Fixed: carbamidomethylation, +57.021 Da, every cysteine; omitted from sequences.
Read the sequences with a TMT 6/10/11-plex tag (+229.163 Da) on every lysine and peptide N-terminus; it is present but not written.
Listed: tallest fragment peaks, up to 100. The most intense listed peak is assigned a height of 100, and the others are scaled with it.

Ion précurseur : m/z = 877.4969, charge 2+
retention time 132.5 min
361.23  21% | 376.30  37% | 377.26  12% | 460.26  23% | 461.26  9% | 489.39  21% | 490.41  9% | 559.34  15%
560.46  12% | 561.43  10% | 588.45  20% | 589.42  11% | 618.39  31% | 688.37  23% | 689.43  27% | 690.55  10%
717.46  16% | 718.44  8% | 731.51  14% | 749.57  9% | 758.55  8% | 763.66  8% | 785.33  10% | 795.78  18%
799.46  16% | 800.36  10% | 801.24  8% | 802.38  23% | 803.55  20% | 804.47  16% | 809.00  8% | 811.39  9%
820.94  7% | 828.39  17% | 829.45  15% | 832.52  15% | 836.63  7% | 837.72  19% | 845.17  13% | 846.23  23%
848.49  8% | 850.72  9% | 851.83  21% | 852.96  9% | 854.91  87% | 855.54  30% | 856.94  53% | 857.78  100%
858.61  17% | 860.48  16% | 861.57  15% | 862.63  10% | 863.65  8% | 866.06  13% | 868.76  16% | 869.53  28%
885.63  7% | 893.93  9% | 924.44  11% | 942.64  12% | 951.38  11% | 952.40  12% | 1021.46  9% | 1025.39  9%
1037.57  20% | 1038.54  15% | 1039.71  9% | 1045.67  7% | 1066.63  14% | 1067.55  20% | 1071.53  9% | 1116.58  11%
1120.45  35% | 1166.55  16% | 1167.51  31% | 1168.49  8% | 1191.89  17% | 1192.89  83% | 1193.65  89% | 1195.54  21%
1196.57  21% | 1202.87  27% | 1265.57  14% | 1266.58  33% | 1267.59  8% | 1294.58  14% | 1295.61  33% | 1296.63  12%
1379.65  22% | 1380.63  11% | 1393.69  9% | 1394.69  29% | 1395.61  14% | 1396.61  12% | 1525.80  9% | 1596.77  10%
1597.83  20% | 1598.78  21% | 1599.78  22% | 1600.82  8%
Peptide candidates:
* MVVES(+27.99)AYEVIK	probable
Modified residues: formylation on S5
Protein: L-lactate dehydrogenase B chain (LDHB, P07195)
Protein positions: 234-244
Interpreted peaks:
y(1): 376.30
y(2): 489.39
y(3): 588.45
y(4): 717.46
y(7): 1066.63
y(8): 1195.54
y(9): 1294.58
y(10): 1393.69
b(1): 361.23
b(2): 460.26
b(3): 559.34
b(4): 688.37
b(7): 1037.57
b(8): 1166.55
b(9): 1265.57
b(5)-H2O: 785.33
precursor-H2O++: 868.76
y(1) M+1: 377.26
b(2) M+1: 461.26
y(2) M+1: 490.41
y(4) M+1: 718.44
b(7) M+1: 1038.54

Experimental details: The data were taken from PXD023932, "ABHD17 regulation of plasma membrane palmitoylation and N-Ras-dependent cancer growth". Species of origin: Homo sapiens. Conditions of this sample: strain: OCI-AML3; material: cells. The sample was digested using trypsin. Note that fragmentation was by CID. The fragment scans are low resolution (about ±0.5 m/z).